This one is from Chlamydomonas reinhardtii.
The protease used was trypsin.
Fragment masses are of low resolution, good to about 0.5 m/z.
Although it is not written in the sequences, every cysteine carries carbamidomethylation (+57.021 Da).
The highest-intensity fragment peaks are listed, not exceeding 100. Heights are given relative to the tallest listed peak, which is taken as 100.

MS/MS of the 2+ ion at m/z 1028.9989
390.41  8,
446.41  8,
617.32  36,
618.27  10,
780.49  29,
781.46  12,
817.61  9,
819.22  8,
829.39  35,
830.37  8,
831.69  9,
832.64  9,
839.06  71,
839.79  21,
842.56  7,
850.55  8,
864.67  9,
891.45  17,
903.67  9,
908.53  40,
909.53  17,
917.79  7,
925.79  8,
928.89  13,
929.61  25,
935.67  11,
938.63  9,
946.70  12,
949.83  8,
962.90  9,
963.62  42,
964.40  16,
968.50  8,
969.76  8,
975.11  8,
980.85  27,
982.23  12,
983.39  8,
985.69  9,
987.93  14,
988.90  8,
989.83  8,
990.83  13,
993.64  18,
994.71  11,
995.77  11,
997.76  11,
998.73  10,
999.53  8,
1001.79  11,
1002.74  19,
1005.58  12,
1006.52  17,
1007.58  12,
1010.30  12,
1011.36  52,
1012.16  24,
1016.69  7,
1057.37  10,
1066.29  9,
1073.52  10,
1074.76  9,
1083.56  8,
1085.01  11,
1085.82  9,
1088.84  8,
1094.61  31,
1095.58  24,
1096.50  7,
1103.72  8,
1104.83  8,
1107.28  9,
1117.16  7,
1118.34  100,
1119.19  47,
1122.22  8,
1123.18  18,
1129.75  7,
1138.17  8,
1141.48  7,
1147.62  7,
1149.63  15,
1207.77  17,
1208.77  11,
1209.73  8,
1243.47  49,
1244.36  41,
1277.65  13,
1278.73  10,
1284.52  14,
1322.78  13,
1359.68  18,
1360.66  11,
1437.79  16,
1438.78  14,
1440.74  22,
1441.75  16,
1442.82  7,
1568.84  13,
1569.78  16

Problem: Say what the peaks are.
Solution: y(4)+ 446.41, y(6)+ 617.32, y(7)+ 780.49, y(8)+ 908.53, y(10)+ 1094.61, y(11)+ 1207.77, y(12)+ 1322.78, y(13)+ 1437.79, y(14)+ 1568.84, b(3)+ 390.41, b(7)+ 850.55, b(8)+ 963.62, b(10)+ 1149.63, b(11)+ 1277.65, b(12)+ 1440.74, y(9)-H2O+ 1005.58, b(9)-H2O+ 1016.69, y(6)+ isotope 618.27, y(7)+ isotope 781.46, y(8)+ isotope 909.53, y(10)+ isotope 1095.58, y(11)+ isotope 1208.77, b(11)+ isotope 1278.73, y(13)+ isotope 1438.78, b(12)+ isotope 1441.75, y(14)+ isotope 1569.78

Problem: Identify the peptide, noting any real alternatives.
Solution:
* LYLVMDDLADQYGNGTLR (confidence 0.99)

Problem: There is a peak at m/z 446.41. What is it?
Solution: The peak at m/z 446.41 is y(4)+: the last 4 residues (GTLR), charge 1+.

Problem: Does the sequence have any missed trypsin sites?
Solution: There are none.

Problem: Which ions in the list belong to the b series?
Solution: b3, b7, b8, b10, b11 and b12.

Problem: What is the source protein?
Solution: Uncharacterized protein (CHLRE_08g365692v5, A0A2K3DGU2), residues 115 to 132.